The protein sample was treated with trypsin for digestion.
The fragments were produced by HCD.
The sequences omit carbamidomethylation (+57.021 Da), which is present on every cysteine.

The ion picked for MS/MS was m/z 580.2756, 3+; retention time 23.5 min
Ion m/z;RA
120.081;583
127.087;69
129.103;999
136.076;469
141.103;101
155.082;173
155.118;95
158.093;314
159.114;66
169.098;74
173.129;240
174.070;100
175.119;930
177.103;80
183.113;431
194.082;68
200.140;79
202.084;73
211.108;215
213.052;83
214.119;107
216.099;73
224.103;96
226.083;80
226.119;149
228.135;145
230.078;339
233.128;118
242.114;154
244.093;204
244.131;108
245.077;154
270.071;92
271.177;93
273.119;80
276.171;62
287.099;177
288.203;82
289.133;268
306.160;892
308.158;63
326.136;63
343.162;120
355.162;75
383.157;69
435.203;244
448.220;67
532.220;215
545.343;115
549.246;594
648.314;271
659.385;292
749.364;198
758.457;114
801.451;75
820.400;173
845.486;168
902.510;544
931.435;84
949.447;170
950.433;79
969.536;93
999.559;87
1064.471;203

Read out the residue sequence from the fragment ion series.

The neutral mass calculated from the precursor m/z 580.2756 and charge 3+ is 1737.805 Da.

Series: y; read from: C-terminus; start: water plus a proton (19.018):
y1 175.119: +156.101 = R
y2 306.160: +131.041 = M
y3 435.203: +129.043 = E
y4 549.246: +114.043 = N
y5 648.314: +99.068 = V
y6 749.364: +101.050 = T
y7 820.400: +71.036 = A
y8 949.447: +129.047 = E
y9 1064.471: +115.024 = D
From the last y ion to the whole peptide (MH+): 674.34 = residues left unassigned

b series, read from the N-terminus, starting from a proton (1.007):
b2 228.135: +227.128 = tentatively A + R, or L/I + N, or Q + V, order unknown
b3 343.162: +115.027 = D

Between the cleavages of b 343.162 and y 1064.471, by the precursor mass: 332.19 = residues left unassigned

Reading, N- to C-terminus: [gap 227.128]D[gap 332.19]DEATVNEMR (unresolved stretches are given as masses).

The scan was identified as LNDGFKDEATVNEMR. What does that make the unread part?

LN weighs 227.127, for the gap of 227.128.
GFK weighs 332.185, for the gap of 332.19.
Total: 1737.799 Da calculated, 1737.805 Da from the precursor.

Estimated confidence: 0.99
Peaks accounted for: 120.08 (immonium F), 158.09 (y1-NH3), 175.12 (y1), 200.14 (a2), 202.08 (internal ND-CO), 211.11 (b2-NH3), 214.12 (internal VN), 216.10 (internal NE-CO), 226.08 (internal NE-H2O), 228.14 (b2), 230.08 (internal ND), 244.09 (internal NE), 244.13 (internal KD), 245.08 (internal DE), 276.17 (internal FK), 287.10 (internal NDG), 289.13 (y2-NH3), 306.16 (y2), 326.14 (b3-NH3), 343.16 (b3), 383.16 (b4-NH3), 435.20 (y3), 448.22 (internal DGFK), 532.22 (y4-NH3), 549.25 (y4), 648.31 (y5), 749.36 (y6), 820.40 (y7), 931.44 (y8-H2O), 949.45 (y8), 1064.47 (y9)